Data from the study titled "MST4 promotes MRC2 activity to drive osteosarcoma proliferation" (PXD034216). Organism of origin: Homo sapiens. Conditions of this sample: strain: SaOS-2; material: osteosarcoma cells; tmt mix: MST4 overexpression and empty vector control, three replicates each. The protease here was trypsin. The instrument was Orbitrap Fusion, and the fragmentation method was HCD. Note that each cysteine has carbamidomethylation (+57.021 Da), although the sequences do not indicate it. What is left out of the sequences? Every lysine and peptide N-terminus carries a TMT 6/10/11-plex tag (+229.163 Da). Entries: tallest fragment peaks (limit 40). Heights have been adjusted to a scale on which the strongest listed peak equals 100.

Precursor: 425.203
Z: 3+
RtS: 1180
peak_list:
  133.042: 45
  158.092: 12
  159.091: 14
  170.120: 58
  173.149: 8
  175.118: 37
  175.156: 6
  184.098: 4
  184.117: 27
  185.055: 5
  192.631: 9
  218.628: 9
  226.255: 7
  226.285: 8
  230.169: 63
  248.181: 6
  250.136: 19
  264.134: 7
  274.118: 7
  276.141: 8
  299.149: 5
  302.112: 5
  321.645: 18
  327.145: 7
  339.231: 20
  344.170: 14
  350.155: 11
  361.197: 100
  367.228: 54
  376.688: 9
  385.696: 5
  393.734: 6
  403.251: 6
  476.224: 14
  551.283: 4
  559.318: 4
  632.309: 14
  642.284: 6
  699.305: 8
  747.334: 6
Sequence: HCN[+0.9840]GVDWR (0.99)
Modifications: deamidation on N3; Calculated monoisotopic mass: 1272.5872 Da; Explained intensity: 71%; Backbone bonds with an ion: 7 of 7; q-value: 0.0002; From protein: Eukaryotic translation initiation factor 3 subunit D (EIF3D, O15371); Taxon: Homo sapiens; Neutral mass: 1272.587 Da
Marked peaks:
  175.12 y1
  361.20 y2
  476.22 y3
  632.31 y5
  747.33 y6
  367.23 b1
  184.12 b1++
  264.13 b2++
  642.28 b3
  321.65 b3++
  699.31 b4
  350.16 b4++
  158.09 y1-NH3
  344.17 y2-NH3
  339.23 a1
  274.12 int. DW-CO
  302.11 int. DW
  133.04 imm. C(cam)
  159.09 imm. W
  230.17 whole tag